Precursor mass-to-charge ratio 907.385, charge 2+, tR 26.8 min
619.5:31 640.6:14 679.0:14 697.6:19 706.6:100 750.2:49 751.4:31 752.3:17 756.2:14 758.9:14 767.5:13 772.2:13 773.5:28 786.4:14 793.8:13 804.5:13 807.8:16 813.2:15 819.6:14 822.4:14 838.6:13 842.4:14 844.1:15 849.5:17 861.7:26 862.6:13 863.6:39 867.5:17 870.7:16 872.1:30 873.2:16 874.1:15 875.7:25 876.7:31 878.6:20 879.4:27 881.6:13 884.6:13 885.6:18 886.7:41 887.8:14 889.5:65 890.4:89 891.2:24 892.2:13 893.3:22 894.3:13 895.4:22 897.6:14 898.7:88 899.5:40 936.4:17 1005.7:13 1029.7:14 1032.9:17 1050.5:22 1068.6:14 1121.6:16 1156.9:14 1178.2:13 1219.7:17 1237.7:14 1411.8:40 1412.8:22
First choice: TSGATC[+57.0215]DANSVMNC[+57.0215]GIR
P(correct): 90%
PTMs: carbamidomethylation on C6 and carbamidomethylation on C14
Elemental formula: C68H116N24O28S3
Monoisotopic mass: 1812.7553 Da
Cleavages seen: 6 of 16
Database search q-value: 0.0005
Protein: Lysozyme g-like protein 2 (LYG2, Q86SG7)
Position in protein: 48-64
Taxon: Homo sapiens
Observed mass: 1812.755 Da
Residues the ladder does not order: T1-D7, N13-R17
Peak labels:
y5 619.5
y6 750.2
y7 849.5
b9 878.6
p-H2O^2+ 898.7
y8 936.4
y9 1050.5
y10 1121.6

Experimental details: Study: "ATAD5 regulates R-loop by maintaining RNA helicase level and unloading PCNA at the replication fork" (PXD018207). Sample species: Homo sapiens. Sample details: strain: HEK293T; material: nuclear extract; extract: Strep-Tactin pull-down. Digest: trypsin. The peptide ions were fragmented by CID; the mass spectrometer was Orbitrap Fusion Lumos. Expect fragment mass errors of up to 0.5 m/z.